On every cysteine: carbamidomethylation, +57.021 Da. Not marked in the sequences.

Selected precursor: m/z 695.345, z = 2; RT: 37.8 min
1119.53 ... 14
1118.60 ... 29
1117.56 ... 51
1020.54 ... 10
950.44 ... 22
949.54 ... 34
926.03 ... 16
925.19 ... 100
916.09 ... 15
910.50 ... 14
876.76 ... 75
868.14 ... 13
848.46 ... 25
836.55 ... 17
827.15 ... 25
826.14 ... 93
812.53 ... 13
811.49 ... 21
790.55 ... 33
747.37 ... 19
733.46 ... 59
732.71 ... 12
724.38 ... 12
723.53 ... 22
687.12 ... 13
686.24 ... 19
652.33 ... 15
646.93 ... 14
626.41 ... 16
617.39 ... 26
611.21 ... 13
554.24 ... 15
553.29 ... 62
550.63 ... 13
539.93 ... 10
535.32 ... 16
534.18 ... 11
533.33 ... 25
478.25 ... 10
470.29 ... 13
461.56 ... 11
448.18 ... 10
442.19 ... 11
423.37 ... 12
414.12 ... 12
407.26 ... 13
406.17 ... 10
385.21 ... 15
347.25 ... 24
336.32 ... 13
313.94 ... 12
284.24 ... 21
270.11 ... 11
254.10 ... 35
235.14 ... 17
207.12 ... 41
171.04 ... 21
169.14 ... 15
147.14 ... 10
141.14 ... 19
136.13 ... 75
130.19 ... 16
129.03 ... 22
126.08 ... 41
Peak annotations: y1 +K 147.14 | y2 +H 284.24 | y3 +T 385.21 | y5 +PA 553.29 | y6 +V 652.33 | y7 +A 723.53 | y8 +L 836.55 | b3 +YGD 336.32 | b4 +S 423.37 | y5-H2O 535.32 | precursor-H2O^2 686.24 | y7 M+1 724.38
Interpretation: YGDSMLAVPATHK - secure
Chemical formula: C61H96N16O19S
Monoisotopic mass: 1388.6758 Da
Intensity explained: 15%
Bonds covered: 9 of 12
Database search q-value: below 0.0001
Precursor neutral mass: 1388.675 Da
Order not fixed by the main ion series: Y1-D3, P9-A10

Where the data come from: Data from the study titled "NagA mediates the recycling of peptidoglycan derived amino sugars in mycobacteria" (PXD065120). The specimen is from Mycolicibacterium smegmatis. Experimental condition: material: whole cells; medium: Middlebrook 7H9; time: mid-exponential phase (OD600 0.8); genotype: wild type. The peptides come from proteins digested with trypsin. The instrument used was Orbitrap Fusion. Fragments were measured at unit resolution, so match them within 0.5 m/z.